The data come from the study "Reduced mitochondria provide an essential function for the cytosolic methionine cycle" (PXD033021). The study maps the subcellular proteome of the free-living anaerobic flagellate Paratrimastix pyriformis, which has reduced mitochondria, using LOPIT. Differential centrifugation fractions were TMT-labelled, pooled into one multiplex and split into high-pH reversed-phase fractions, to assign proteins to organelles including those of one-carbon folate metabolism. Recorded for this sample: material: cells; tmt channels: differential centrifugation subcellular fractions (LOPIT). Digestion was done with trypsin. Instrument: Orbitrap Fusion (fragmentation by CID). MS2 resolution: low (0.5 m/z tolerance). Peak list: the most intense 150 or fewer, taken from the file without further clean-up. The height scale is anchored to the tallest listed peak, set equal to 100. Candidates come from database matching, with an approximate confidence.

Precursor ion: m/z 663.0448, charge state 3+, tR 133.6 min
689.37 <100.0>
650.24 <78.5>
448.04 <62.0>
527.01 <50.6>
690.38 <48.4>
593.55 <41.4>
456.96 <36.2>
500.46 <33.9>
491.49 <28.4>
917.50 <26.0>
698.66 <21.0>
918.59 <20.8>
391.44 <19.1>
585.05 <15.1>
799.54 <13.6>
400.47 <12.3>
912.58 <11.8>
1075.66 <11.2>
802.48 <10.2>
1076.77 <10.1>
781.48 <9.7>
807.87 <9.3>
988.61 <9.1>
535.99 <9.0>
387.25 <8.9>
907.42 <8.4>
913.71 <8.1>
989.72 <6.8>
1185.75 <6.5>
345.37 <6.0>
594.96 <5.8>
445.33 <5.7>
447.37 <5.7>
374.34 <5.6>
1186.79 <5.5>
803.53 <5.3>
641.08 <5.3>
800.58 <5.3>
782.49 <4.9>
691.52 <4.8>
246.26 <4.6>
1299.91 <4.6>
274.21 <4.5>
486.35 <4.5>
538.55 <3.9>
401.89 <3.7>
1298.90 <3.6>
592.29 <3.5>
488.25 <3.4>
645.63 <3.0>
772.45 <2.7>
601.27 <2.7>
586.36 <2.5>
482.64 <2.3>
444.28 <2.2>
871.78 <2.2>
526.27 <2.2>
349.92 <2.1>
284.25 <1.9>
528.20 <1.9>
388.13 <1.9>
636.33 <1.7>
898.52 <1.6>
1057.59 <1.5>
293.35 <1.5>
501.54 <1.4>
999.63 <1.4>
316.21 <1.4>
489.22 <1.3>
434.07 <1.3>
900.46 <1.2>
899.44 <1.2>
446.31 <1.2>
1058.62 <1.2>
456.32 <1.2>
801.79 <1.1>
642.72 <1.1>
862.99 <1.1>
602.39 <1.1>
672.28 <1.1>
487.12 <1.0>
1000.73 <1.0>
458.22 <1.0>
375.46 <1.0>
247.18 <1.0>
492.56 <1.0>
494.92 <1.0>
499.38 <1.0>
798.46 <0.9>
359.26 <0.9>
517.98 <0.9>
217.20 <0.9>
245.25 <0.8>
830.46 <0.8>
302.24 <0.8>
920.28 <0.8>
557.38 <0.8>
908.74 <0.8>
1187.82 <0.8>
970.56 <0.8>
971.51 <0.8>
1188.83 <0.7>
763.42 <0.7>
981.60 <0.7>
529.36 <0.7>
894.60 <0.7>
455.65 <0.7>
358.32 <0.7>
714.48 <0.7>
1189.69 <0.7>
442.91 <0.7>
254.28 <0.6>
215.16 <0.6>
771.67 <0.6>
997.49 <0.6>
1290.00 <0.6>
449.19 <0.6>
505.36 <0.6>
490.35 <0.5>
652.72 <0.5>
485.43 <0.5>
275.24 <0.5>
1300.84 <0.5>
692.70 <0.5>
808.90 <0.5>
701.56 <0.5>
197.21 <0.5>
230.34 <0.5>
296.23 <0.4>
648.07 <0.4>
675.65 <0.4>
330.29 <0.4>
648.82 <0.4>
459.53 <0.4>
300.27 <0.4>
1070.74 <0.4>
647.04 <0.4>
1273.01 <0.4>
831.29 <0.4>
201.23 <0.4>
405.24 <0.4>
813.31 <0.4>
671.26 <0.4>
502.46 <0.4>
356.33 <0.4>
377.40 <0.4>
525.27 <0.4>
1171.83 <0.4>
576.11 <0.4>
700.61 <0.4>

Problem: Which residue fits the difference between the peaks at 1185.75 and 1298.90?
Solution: The gap amounts to 113.15; the matching residue is leucine or isoleucine (L/I) at residue mass 113.08.

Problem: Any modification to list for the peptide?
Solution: Yes. The peptide carries the following: a TMT 6/10/11-plex tag on the N-terminus.

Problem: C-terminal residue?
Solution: Arginine (R).

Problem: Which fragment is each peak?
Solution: 246.26 y2, 374.34 y3, 445.33 y4, 592.29 y5, 689.37 y6, 345.37 y6++, 802.48 y7, 401.89 y7++, 917.50 y8, 988.61 y9, 1075.66 y10, 538.55 y10++, 594.96 y11++, 645.63 y12++, 486.35 b3, 799.54 b6, 400.47 b6++, 912.58 b7, 456.96 b7++, 500.46 b8++, 535.99 b9++, 1185.75 b10, 593.55 b10++, 1298.90 b11, 650.24 b11++, 698.66 b12++, 807.87 b14++, 907.42 b16++, 781.48 b6-H2O, 491.49 b8-H2O++, 527.01 b9-H2O++, 641.08 b11-H2O++, 375.46 y3 13C, 446.31 y4 13C, 690.38 y6 13C, 800.58 b6 13C, 803.53 y7 13C, 913.71 b7 13C, 989.72 y9 13C, 1186.79 b10 13C

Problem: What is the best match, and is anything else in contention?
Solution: [TMT6plex]-GAQVLTISADLPFAQAR (99%)

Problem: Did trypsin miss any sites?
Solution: Missed sites: 0.